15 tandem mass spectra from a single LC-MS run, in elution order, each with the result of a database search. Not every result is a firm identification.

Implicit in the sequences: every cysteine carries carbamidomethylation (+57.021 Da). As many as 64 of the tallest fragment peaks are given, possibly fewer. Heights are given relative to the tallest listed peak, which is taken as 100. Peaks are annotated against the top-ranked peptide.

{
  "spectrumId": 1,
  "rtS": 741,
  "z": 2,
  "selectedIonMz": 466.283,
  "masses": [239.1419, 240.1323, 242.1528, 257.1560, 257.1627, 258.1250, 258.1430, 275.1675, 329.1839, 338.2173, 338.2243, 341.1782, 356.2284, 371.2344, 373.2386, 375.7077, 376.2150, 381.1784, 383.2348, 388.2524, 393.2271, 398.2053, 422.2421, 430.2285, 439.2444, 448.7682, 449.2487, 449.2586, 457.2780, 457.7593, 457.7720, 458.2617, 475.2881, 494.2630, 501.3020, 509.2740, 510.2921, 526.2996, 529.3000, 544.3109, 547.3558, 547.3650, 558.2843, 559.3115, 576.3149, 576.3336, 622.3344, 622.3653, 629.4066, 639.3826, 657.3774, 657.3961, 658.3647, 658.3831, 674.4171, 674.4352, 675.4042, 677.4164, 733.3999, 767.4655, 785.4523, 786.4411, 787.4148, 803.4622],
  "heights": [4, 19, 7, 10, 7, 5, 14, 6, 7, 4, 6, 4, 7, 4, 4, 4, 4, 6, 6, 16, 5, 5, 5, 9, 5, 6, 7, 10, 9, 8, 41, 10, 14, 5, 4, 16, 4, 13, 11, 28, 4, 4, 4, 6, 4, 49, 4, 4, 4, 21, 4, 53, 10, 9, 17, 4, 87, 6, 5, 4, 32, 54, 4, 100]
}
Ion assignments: y2 at 275.17, y3 at 388.25, y4 at 475.29, y5 at 576.33, y6 at 675.40, y7 at 803.46, b2 at 257.16, b3 at 356.23, b4 at 457.28, b5 at 544.31, b6 at 657.40, b7 at 785.45, b7++ at 393.23, y2-NH3 at 258.14, y3-NH3 at 371.23, y4-NH3 at 458.26, y5-NH3 at 559.31, y6-NH3 at 658.38, y7-NH3 at 786.44, b2-NH3 at 240.13, b3-H2O at 338.22, b5-H2O at 526.30, b6-H2O at 639.38, p-NH3++ at 457.77, int QVT at 329.18, int TSIQ at 430.23
Top hit: KQVTSIQK (confidence 99%)
Bond coverage: 7 of 7
Protein: Exosome complex component Rrp42 (NEF87_002549, A0ABY6HUP0)
Species: Candidatus Lokiarchaeum

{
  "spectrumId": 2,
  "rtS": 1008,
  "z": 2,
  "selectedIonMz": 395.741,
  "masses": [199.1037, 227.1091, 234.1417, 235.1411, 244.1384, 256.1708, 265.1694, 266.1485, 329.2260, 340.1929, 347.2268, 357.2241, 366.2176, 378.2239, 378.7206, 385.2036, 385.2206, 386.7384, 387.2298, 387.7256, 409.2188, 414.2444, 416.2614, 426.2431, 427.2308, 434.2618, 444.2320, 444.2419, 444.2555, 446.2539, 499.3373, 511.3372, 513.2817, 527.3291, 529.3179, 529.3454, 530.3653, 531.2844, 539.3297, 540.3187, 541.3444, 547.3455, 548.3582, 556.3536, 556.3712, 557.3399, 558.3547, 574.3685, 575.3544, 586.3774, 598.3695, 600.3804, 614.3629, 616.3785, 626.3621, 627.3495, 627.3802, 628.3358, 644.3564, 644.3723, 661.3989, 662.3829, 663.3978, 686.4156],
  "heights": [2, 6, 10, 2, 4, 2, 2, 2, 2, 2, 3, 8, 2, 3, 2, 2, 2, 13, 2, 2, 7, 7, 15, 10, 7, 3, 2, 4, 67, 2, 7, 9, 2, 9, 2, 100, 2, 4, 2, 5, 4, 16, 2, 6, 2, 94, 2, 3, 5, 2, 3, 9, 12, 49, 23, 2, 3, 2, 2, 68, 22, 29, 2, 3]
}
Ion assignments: y2 at 234.14, y3 at 347.23, y4 at 434.26, y5 at 547.35, b2 at 244.14, b3 at 357.22, b4 at 444.26, b5 at 557.34, b6 at 644.37, y5-H2O++ at 265.17, y6-NH3 at 686.42, b3-NH3 at 340.19, b4-H2O at 426.24, b4-NH3 at 427.23, b5-H2O at 539.33, b5-NH3 at 540.32, b6-H2O at 626.36, b6-NH3 at 627.35, a3 at 329.23, a4 at 416.26, a5 at 529.35, a6 at 616.38, p-H2O++ at 386.74, p-NH3++ at 387.23
Top hit: SRLSISK (confidence 98%)
Bond coverage: 5 of 6

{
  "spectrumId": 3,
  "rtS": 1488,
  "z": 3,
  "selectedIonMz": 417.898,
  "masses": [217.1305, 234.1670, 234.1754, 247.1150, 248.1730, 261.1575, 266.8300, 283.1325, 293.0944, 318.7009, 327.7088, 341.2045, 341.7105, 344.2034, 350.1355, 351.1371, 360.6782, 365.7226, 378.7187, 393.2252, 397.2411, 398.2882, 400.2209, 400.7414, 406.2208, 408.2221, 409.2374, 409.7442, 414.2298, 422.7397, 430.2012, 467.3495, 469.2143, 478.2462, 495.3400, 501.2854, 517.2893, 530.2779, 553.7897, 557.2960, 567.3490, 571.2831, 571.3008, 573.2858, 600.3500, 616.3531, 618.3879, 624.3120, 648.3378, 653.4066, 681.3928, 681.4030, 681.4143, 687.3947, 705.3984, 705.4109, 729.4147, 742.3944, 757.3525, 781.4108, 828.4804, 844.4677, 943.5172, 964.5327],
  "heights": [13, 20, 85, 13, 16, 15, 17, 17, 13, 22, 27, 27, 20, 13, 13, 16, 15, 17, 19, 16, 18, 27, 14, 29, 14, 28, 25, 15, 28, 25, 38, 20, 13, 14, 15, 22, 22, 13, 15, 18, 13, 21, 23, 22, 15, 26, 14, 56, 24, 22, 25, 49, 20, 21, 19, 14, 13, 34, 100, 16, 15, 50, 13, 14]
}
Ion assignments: y2 at 261.16, y3 at 408.22, y4 at 571.28, y6 at 757.35, b4 at 495.34, b4++ at 248.17, b6 at 681.40, b6++ at 341.20, b7 at 844.47, b7++ at 422.74, b7-NH3++ at 414.23, a6 at 653.41, int GEY at 350.14
Top hit: RKPLGEYFNK (confidence 90%)
Bond coverage: 4 of 9
Protein: Pyruvate synthase subunit PorB (NEF87_002422, A0ABY6HTD5)
Species: Candidatus Lokiarchaeum

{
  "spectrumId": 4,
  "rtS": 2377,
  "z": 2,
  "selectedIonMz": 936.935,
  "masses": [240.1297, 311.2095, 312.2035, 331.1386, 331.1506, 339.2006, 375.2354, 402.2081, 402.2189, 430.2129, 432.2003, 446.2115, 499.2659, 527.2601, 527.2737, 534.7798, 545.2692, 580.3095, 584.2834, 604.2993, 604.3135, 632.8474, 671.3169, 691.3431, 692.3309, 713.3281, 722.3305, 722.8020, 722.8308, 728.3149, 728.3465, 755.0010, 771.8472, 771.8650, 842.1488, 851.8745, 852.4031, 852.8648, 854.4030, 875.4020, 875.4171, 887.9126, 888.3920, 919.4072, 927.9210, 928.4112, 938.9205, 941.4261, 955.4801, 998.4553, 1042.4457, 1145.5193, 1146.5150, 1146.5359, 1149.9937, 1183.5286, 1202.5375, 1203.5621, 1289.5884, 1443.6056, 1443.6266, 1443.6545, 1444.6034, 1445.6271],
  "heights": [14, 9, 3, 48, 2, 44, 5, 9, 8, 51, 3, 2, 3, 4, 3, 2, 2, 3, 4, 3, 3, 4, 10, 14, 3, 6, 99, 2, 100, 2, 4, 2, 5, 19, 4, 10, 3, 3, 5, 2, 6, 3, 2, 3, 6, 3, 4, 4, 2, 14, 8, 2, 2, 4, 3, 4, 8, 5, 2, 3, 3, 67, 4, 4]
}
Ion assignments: y3 at 375.24, y5 at 604.30, y6 at 691.34, y7 at 854.40, y8 at 941.43, y9 at 998.46, y10 at 1145.52, y11 at 1202.54, y12 at 1289.59, y14 at 1443.65, y14++ at 722.33, y15++ at 771.87, y16++ at 851.87, b3 at 331.14, b4 at 430.21, b5 at 527.26, b6 at 584.28, b7 at 671.32, b8 at 728.35, b9 at 875.40, y14-H2O++ at 713.33, a4 at 402.22, a5 at 499.27, p-H2O++ at 927.92, p-NH3++ at 928.41, y14++ iso1 at 722.83, y10 iso1 at 1146.52
Top hit: VACVPGSGFGSYSNDSLR (confidence 99%)
Bond coverage: 13 of 17
Protein: Aromatic-amino-acid aminotransferase 2 (NEF87_002444, A0ABY6HUD6)
Species: Candidatus Lokiarchaeum

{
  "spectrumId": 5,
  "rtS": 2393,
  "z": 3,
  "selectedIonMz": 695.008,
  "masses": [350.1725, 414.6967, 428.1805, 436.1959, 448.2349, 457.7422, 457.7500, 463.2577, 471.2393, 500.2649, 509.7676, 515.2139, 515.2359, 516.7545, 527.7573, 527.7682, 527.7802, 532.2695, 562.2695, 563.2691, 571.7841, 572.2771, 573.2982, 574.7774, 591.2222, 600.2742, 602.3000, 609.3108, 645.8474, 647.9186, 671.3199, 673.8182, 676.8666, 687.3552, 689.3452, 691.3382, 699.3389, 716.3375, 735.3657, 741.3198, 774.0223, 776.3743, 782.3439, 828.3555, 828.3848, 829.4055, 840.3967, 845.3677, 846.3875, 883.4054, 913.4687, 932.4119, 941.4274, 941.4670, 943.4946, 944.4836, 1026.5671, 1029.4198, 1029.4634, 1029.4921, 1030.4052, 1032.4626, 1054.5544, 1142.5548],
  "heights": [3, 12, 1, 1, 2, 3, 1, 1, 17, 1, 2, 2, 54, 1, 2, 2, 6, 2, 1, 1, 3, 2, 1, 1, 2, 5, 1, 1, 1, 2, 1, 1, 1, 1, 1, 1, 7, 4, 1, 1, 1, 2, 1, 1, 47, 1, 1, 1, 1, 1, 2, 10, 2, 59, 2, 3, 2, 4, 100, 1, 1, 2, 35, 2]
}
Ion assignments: y4 at 602.30, y5 at 716.34, y7 at 932.41, y8 at 1029.46, y8++ at 515.24, y9 at 1142.55, y9++ at 571.78, b5 at 600.27, b6 at 699.34, b6++ at 350.17, b7 at 828.38, b7++ at 414.70, b8 at 941.47, b8++ at 471.24, b9 at 1054.55, b9++ at 527.78, y6-NH3 at 828.36, y9-NH3++ at 563.27, a5 at 572.28, a8 at 913.47, int YTY at 428.18
Top hit: RQEEGVELIPSENYTYR (confidence 99%)
Bond coverage: 8 of 16
Protein: Serine hydroxymethyltransferase (glyA, A0ABY6HW69)
Species: Candidatus Lokiarchaeum

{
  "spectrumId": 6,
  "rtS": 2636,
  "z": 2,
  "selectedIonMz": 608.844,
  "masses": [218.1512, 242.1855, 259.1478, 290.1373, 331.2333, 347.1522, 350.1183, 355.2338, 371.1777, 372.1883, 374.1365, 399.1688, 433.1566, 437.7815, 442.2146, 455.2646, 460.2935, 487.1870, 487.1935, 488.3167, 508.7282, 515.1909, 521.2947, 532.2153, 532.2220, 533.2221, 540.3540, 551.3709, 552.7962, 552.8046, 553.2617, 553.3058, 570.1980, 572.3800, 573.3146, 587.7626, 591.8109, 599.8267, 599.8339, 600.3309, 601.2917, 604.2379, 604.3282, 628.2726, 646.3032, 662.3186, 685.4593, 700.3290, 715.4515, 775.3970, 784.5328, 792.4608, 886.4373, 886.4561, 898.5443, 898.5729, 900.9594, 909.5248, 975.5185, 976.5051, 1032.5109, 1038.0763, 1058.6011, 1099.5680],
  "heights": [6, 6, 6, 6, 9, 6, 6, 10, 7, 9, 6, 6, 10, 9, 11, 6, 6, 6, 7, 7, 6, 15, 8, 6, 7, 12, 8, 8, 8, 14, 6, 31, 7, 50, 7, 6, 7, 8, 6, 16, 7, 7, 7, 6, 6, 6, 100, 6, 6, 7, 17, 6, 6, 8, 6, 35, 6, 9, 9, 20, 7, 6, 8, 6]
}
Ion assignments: y2 at 218.15, y3 at 331.23, y5 at 572.38, y6 at 685.46, y7 at 784.53, y8 at 898.57, y9 at 1058.60, b4 at 433.16, b5 at 532.22, b8 at 886.44, y9-NH3++ at 521.29, b5-NH3 at 515.19, b6-NH3 at 628.27, p-H2O++ at 599.83, p-NH3++ at 600.33, int LLQ at 355.23
Top hit: TGCNVLLQIAK (confidence 99%)
Bond coverage: 7 of 10
Protein: Tetrahedral aminopeptidase (NEF87_001497, A0ABY6HNY3)
Species: Candidatus Lokiarchaeum

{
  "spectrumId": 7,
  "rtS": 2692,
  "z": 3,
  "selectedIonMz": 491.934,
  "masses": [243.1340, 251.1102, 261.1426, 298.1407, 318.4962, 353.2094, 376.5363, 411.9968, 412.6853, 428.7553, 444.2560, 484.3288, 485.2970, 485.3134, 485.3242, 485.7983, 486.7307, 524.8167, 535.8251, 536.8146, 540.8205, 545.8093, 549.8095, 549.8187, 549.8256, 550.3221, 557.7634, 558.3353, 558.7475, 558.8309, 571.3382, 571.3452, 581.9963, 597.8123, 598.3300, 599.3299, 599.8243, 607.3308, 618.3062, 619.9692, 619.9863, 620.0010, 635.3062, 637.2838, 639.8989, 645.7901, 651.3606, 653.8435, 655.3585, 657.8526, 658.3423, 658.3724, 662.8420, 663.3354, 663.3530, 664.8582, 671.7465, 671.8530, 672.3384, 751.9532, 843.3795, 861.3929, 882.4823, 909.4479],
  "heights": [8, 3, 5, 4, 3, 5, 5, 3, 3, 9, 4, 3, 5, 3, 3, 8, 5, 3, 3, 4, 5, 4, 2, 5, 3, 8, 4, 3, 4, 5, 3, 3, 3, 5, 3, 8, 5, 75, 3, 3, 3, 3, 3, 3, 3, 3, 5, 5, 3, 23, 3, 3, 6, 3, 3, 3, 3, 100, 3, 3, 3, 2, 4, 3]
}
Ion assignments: y2 at 261.14, y5 at 618.31, b4 at 484.33, b7++ at 428.76, b8++ at 485.30, b9++ at 549.82, b10++ at 607.33, b11++ at 671.85, y2-H2O at 243.13, y8-H2O++ at 486.73, b9-H2O++ at 540.82, b10-H2O++ at 598.33, b11-H2O++ at 662.84, b11-NH3++ at 663.34
Top hit: RLTLSERLEDEL (confidence 99%)
Bond coverage: 6 of 11
Protein: Vitamin B12 import ATP-binding protein BtuD (NEF87_000726, A0ABY6HLQ3)
Species: Candidatus Lokiarchaeum

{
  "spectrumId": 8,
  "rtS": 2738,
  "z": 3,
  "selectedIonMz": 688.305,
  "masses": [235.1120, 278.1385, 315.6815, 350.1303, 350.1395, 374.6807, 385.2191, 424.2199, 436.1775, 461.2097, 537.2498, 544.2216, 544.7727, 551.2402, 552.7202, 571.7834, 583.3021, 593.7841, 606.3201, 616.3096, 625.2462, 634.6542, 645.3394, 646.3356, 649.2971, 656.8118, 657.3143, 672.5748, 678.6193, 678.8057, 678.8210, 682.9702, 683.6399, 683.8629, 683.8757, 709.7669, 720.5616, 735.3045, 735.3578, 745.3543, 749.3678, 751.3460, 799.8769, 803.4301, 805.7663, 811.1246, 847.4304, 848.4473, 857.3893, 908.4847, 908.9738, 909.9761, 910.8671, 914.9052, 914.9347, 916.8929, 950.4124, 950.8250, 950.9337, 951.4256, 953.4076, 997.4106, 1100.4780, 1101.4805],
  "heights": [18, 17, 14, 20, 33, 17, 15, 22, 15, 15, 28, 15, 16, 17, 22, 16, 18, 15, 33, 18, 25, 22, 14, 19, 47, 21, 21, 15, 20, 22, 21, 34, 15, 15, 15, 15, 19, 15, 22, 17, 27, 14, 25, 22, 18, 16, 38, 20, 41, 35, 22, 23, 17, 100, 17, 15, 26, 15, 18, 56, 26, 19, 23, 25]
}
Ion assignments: y11++ at 678.82, y12++ at 735.36, y13++ at 799.88, y14++ at 857.39, y15++ at 914.91, y16++ at 950.41, b2 at 235.11, b3 at 350.13, b9++ at 552.72, b12++ at 709.77, y3-H2O at 385.22, y9-NH3++ at 537.25
Top hit: YADDELEHMENALEQQK (confidence 99%)
Bond coverage: 8 of 16
Protein: Uncharacterized protein (NEF87_000840, A0ABY6HME3)
Species: Candidatus Lokiarchaeum

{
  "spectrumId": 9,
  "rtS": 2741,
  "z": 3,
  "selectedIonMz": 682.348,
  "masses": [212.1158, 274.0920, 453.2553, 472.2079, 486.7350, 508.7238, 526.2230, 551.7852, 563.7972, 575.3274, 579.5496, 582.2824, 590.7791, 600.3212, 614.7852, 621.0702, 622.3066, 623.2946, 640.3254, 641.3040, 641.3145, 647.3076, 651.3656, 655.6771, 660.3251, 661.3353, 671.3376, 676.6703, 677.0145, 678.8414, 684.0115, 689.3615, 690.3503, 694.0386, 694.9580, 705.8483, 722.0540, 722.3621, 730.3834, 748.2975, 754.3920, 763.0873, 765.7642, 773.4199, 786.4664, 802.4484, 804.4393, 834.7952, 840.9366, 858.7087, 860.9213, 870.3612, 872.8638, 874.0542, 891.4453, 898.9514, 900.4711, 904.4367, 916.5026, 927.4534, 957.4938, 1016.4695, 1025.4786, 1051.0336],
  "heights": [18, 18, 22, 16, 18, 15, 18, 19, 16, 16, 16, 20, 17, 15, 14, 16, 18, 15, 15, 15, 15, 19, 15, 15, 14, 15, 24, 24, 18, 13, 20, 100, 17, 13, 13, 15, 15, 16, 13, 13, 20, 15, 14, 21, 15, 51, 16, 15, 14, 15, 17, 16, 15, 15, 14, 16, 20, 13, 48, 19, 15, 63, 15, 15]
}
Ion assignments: y5 at 575.33, y6 at 689.36, y7 at 802.45, y8 at 916.50, b9 at 1016.47, b11++ at 622.31, b12++ at 678.84, y6-H2O at 671.34, y10-H2O++ at 563.80, b6-H2O at 641.30, b7-H2O at 754.39, b16-H2O++ at 891.45, p-NH3+++ at 676.67, int EDLN at 472.21
Top hit: FHSLSSLEDLNLNNTNVK (confidence 60%) or something unlisted (confidence 40%)

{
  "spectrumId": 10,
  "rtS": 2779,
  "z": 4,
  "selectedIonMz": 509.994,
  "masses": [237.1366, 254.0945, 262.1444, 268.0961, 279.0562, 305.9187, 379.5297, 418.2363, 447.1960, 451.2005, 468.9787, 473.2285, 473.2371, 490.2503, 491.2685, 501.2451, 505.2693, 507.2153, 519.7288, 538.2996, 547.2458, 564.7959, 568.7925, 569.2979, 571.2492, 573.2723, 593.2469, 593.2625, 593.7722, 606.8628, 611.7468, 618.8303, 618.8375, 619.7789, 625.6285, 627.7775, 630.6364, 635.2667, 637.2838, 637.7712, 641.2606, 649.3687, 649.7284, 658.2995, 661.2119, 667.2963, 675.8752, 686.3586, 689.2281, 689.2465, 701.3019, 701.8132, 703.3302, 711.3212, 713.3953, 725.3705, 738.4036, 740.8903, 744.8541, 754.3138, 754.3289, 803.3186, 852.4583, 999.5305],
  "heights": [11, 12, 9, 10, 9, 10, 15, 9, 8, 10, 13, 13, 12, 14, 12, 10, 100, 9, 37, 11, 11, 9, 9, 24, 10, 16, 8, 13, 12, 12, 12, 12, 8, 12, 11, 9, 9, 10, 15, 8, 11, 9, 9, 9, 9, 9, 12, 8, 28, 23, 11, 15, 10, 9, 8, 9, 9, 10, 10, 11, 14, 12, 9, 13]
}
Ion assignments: y3 at 418.24, y4 at 505.27, y7 at 852.46, y8 at 999.53, y9++ at 568.79, y9+++ at 379.53, y15+++ at 630.64, y15++++ at 473.23, b5 at 689.23, b7++ at 451.20, b8++ at 519.73, b9++ at 593.26, y8-H2O++ at 491.27, b11-H2O++ at 701.30
Top hit: FHDCEIVHFFSLSDRK (confidence 90%)
Bond coverage: 7 of 15
Protein: Butyrate:acetyl-CoA coenzyme A-transferase (NEF87_002311, A0ABY6HRH6)
Species: Candidatus Lokiarchaeum

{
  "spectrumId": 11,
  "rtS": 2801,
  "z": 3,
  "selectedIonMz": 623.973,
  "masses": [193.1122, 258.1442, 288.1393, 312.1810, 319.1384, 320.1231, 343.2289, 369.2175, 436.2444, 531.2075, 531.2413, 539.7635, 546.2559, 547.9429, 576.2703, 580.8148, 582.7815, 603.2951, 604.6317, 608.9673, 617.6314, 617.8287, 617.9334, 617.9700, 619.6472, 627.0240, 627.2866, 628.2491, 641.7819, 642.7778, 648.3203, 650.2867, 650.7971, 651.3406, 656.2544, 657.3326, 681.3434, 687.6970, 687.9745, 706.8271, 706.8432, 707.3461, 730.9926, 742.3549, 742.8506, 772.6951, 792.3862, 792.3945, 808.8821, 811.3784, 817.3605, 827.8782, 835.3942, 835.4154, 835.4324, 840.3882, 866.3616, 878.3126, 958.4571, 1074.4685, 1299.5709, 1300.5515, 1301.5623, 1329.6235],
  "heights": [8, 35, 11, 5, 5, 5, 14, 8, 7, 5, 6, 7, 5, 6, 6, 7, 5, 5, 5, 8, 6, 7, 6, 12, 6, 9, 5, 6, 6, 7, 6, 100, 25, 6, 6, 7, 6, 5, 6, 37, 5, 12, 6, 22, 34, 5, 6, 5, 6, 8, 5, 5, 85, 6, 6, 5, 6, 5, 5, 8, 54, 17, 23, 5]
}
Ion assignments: y5 at 651.34, y6 at 811.38, y7 at 958.46, y10 at 1299.57, y10++ at 650.29, y11++ at 706.83, y12++ at 742.35, y14++ at 835.39, y10-NH3++ at 641.78, b4-H2O at 369.22, p-H2O+++ at 617.97, int SVA at 258.14, y12++ iso1 at 742.85
Top hit: TVSVALPEDFCNDFKK (confidence 90%)
Bond coverage: 7 of 15
Protein: Uncharacterized protein (NEF87_003476, A0ABY6HX84)
Species: Candidatus Lokiarchaeum

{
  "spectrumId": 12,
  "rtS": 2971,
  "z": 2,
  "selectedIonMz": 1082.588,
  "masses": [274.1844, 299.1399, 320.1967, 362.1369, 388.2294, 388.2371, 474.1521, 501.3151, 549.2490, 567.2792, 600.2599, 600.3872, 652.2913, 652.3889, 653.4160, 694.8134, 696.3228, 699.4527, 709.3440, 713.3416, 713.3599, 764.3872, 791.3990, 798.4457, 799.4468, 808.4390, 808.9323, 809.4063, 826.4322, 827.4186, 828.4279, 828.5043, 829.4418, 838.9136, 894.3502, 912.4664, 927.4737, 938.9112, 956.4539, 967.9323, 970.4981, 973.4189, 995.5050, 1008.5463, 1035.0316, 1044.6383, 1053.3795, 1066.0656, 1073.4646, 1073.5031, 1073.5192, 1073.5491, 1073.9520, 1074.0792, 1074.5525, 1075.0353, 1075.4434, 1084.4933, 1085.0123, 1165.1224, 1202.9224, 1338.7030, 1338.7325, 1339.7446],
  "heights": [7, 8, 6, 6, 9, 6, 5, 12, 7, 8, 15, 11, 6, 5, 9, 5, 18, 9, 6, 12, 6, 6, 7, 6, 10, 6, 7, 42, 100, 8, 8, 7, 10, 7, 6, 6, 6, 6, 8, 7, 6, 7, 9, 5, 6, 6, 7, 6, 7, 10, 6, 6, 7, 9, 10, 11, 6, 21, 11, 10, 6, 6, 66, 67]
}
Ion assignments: y3 at 388.23, y4 at 501.32, y5 at 600.39, y6 at 699.45, y7 at 828.50, y12 at 1338.73, b6 at 713.34, b7 at 826.43, b6-NH3 at 696.32, b7-NH3 at 809.41, p-NH3++ at 1074.08, y12 iso1 at 1339.74
Top hit: LLEENNIPIDGQEVVIVNR (confidence 90%)
Bond coverage: 7 of 18
Protein: Bifunctional protein FolD (folD, A0ABY6HMG5)
Species: Candidatus Lokiarchaeum

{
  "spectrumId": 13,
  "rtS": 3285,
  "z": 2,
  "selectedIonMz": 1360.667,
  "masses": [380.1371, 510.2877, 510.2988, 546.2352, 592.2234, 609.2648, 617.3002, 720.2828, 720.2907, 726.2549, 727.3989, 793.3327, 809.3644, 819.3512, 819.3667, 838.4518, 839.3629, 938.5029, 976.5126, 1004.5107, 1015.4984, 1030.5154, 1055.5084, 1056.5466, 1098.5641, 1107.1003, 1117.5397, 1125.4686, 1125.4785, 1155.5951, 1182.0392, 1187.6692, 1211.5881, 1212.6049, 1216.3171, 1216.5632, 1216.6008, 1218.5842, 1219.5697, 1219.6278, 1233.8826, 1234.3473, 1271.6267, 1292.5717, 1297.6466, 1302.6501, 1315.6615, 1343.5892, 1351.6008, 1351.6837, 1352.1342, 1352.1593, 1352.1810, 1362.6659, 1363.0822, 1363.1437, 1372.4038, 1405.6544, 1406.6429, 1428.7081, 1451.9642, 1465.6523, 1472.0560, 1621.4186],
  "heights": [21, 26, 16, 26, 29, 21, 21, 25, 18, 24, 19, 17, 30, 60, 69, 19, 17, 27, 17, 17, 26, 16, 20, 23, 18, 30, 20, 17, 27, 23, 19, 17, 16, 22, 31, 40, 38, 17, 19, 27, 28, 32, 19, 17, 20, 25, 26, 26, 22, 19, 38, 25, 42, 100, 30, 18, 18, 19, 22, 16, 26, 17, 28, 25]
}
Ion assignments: y4 at 510.29, y8 at 938.50, y11 at 1315.66, b12 at 1292.57, b13 at 1405.65, y11-H2O at 1297.65, y22-H2O++ at 1212.60, b6-H2O at 720.28, b7-H2O at 819.35, p-NH3++ at 1352.13
Top hit: DYTEQTVVNNGAIYVDTPVMYTVK (confidence 60%) or something unlisted (confidence 40%)

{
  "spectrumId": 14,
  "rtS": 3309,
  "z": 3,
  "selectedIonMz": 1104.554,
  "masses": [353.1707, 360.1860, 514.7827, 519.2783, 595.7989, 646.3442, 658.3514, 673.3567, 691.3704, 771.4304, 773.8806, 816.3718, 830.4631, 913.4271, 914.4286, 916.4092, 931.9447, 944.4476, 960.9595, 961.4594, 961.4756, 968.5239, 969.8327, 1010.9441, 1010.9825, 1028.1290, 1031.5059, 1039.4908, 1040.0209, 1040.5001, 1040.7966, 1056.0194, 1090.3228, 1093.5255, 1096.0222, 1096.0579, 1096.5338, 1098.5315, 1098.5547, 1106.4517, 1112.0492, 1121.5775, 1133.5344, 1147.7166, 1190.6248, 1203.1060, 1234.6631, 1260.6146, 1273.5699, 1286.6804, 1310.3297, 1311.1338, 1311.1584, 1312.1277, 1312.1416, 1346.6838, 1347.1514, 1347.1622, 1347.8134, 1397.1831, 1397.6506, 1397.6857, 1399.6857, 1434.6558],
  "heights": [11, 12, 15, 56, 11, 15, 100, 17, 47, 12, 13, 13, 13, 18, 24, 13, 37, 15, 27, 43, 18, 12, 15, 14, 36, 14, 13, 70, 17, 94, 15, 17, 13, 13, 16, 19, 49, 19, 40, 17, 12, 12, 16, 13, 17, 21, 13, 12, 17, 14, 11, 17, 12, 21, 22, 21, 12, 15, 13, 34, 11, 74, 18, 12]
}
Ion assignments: y15++ at 931.94, y17++ at 1010.98, y18++ at 1039.49, y19++ at 1096.02, y21++ at 1203.11, y22++ at 1260.61, y23++ at 1311.13, y24++ at 1346.68, y25++ at 1397.18, b4 at 519.28, b6 at 691.37, b10 at 1121.58, b11 at 1234.66, b6-H2O at 673.36, p-H2O+++ at 1098.55, y25++ iso1 at 1397.69
Top hit: EYLITATDTLIGTGPYYQESNSDRLTVYK (confidence 90%)
Bond coverage: 9 of 28
Protein: Solute-binding protein family 5 domain-containing protein (NEF87_002286, A0ABY6HR69)
Species: Candidatus Lokiarchaeum

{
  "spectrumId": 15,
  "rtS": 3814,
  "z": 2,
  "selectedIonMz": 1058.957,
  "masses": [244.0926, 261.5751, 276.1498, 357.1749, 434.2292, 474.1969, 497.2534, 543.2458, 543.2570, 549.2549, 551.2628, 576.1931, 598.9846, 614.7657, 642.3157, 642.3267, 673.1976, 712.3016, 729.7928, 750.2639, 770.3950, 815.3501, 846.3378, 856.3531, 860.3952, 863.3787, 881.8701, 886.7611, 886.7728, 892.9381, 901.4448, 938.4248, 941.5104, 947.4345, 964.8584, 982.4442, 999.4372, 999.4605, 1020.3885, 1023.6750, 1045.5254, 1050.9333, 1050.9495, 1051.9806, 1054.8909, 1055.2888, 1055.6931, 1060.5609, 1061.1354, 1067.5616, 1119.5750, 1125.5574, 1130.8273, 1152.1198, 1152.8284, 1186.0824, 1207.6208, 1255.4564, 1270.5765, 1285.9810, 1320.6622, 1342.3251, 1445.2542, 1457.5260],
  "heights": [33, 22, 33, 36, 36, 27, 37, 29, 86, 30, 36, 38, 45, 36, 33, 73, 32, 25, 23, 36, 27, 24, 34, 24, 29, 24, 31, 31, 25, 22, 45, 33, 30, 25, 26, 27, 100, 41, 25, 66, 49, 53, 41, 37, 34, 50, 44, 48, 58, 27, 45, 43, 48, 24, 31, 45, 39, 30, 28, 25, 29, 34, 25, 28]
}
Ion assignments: b2 at 244.09, b3 at 357.17, b4 at 543.26, b5 at 642.33, b6 at 770.40, y12-NH3++ at 729.79
Top hit: ENIWVQEAYEMDAMMEK (confidence 75%) or NEIWVQEAYEMDAMMEK (confidence 15%)

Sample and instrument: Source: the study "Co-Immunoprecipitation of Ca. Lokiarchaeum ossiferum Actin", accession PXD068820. Sample: Candidatus Lokiarchaeum ossiferum. Sample details: material: formaldehyde-crosslinked cell lysate; treatment: IgG beads (control); extract: immunoprecipitation, on-bead digest. Protein digestion was performed with trypsin. Spectra were acquired on timsTOF HT.